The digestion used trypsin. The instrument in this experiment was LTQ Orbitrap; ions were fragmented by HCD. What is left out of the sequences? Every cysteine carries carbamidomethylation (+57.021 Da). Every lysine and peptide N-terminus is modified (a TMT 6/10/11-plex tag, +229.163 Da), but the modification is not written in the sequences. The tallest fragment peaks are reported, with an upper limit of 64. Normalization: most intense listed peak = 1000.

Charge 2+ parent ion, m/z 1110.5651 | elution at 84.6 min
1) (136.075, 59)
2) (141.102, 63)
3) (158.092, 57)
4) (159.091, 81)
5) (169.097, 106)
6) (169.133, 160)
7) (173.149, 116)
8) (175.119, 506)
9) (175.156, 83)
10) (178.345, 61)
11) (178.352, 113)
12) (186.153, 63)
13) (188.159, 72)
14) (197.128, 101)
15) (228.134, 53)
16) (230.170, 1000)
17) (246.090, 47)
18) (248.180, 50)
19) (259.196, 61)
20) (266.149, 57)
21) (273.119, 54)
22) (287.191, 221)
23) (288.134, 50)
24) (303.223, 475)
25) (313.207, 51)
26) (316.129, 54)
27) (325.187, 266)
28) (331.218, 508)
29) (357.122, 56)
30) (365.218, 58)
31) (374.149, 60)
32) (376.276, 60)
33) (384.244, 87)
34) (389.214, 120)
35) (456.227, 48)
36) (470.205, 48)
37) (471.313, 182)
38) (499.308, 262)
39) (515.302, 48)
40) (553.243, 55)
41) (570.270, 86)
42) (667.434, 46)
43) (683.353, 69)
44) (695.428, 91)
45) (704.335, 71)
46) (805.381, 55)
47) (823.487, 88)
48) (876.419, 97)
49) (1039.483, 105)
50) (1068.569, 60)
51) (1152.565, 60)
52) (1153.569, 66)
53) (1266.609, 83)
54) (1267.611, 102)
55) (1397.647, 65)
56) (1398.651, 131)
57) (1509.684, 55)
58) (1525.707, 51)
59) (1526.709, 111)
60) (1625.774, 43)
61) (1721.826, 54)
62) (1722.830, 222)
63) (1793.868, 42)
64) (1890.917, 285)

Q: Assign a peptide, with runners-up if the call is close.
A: TPAPVQMNLYATWEVDR
Certainty: 99%

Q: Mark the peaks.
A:
m/z 136.075: imm Y
m/z 141.102: internal PA-CO
m/z 158.092: y_1-NH3
m/z 159.091: imm W
m/z 169.097: internal PA
m/z 169.133: internal PV-CO
m/z 175.119: y_1
m/z 197.128: internal PV
m/z 228.134: internal VQ
m/z 230.170: cleaved tag
m/z 246.090: internal MN
m/z 266.149: internal PAP
m/z 273.119: y_2-NH3
m/z 288.134: internal TW
m/z 303.223: a_1
m/z 316.129: internal WE
m/z 325.187: internal PVQ
m/z 331.218: b_1
m/z 365.218: internal PAPV
m/z 374.149: internal QMN
m/z 389.214: y_3
m/z 456.227: internal PVQM
m/z 471.313: a_3
m/z 499.308: b_3
m/z 570.270: internal PVQMN
m/z 667.434: a_5
m/z 683.353: internal PVQMNL
m/z 695.428: b_5
m/z 704.335: y_5
m/z 805.381: y_6
m/z 823.487: b_6
m/z 876.419: y_7
m/z 1039.483: y_8
m/z 1068.569: b_8
m/z 1152.565: y_9
m/z 1153.569: y_9 iso1
m/z 1266.609: y_10
m/z 1267.611: y_10 iso1
m/z 1397.647: y_11
m/z 1525.707: y_12
m/z 1721.826: y_14

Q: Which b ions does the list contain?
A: b1, b3, b5, b6 and b8.

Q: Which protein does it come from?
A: Phosphofurin acidic cluster sorting protein 1 (PACS1, Q6VY07, Homo sapiens), residues 95 to 111 (shared; other genes: 1).

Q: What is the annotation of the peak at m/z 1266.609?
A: m/z 1266.609 is labelled y_10, which refers to the last 10 residues (NLYATWEVDR), charge 1+.

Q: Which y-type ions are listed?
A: y1, y3, y5, y6, y7, y8, y9, y10, y11, y12 and y14.